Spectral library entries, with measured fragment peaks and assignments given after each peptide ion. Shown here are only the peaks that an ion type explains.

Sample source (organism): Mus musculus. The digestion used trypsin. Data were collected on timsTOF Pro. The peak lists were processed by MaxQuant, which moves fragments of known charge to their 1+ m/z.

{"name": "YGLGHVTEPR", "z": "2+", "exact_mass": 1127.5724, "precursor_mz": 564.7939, "msms": {"965.514": [27, "y9"], "795.413": [52, "y7"], "738.385": [30, "y6"], "710.364": [7, "b7-H2O"], "601.327": [100, "y5"], "502.262": [87, "y4"], "398.213": [7, "y7^2"], "361.191": [8, "y6-NH3^2"], "272.170": [22, "y2"]}}
Certainty: 99%